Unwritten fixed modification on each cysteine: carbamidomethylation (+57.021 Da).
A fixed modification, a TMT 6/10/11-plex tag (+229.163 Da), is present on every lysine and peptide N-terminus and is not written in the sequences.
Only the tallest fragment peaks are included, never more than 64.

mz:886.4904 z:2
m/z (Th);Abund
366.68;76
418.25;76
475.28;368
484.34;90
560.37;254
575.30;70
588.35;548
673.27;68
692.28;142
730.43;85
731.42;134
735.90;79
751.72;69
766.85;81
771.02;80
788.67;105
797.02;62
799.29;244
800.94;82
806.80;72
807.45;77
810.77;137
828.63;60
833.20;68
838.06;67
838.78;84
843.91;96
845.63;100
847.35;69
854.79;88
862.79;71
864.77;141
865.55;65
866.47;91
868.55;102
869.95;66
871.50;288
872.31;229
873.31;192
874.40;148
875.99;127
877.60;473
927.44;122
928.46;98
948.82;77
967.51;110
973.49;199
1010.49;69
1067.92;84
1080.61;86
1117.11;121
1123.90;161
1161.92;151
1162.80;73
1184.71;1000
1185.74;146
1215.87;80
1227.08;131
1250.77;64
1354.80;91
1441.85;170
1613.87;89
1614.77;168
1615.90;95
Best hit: TSGLPNPALSMIWR (0.99)
Modifications: only the fixed ones | Elemental formula: C77[13C]4H131N20[15N]O21S | Calculated mass: 1770.9654 Da | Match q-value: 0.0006 | Protein: Epidermal growth factor receptor substrate 15 (PAPYR_9630, A0ABQ8U7U6) | Order taken from the database: P5-N6, P7-A8, S10-R14
Labelled peaks: 418.25 is b2, 475.28 is b3, 560.37 is a4, 588.35 is b4, 692.28 is y5, 799.29 is b6, 877.60 is prec-H2O 2+, 967.51 is b8, 973.49 is y8, 1080.61 is b9, 1184.71 is y10, 1185.74 is y10 isotope, 1354.80 is y12, 1441.85 is y13

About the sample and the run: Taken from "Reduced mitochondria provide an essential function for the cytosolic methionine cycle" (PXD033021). Source species: Paratrimastix pyriformis. Conditions of this sample: material: cells; tmt channels: differential centrifugation subcellular fractions (LOPIT). Proteolytic enzyme: trypsin. Spectra were acquired by CID fragmentation; the instrument was Orbitrap Fusion. Low-resolution MS/MS; allow 0.5 m/z on fragment masses.